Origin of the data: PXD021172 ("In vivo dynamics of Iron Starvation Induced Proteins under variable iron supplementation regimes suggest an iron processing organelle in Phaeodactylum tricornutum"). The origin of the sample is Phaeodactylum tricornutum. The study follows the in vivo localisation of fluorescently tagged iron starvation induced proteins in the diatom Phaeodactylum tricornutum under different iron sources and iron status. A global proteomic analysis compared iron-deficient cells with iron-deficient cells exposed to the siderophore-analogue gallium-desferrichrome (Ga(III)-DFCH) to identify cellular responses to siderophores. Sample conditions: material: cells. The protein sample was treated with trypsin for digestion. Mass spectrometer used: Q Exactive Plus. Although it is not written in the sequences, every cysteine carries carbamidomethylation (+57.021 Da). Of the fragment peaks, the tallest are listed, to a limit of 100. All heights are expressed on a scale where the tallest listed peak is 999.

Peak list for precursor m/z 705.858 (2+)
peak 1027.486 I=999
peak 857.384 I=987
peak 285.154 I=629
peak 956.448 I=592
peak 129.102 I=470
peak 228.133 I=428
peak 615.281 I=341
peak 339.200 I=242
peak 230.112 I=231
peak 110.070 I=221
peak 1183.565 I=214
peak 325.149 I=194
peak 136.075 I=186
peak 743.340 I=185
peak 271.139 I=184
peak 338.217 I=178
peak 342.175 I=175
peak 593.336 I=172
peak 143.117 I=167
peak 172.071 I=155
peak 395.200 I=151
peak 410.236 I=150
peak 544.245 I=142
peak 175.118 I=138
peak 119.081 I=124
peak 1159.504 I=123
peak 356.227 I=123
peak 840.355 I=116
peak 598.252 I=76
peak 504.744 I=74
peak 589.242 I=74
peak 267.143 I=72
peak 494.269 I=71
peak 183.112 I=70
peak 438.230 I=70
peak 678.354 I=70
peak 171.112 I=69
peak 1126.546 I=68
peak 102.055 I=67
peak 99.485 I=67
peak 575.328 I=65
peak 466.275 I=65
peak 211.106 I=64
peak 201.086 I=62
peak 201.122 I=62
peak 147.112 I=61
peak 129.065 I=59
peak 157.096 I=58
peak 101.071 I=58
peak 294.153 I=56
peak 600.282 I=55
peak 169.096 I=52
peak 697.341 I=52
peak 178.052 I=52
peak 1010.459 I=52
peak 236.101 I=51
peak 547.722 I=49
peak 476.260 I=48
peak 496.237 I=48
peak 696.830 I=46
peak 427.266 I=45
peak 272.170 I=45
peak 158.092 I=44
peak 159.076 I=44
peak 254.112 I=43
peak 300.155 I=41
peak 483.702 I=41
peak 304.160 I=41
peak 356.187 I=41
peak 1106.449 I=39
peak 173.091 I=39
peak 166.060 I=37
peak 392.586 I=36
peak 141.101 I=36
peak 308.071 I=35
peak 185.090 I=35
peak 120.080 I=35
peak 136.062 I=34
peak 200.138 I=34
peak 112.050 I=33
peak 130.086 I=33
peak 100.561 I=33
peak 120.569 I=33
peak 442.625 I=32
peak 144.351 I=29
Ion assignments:
y4: 544.245
y5: 615.281
y6: 743.340
y7: 857.384
y8: 956.448
y9: 1027.486
y10: 1126.546
y11: 1183.565
b2: 228.133
b3: 285.154
y5-NH3: 598.252
y7-NH3: 840.355
y9-NH3: 1010.459
b2-NH3: 211.106
b3-H2O: 267.143
b5-NH3: 438.230
a2: 200.138
precursor-NH3(2+): 697.341
int. GV-CO: 129.102
int. VA-CO: 143.117
int. GV: 157.096
int. VA: 171.112
int. NG: 172.071
int. NGV: 271.139
int. VNQ: 342.175
imm. Q: 101.071
imm. H: 110.070
Leading candidate: LNGVAVNQAH(+15.99)TRD
Match confidence: moderate, 70%
Observed mass: 1409.701 Da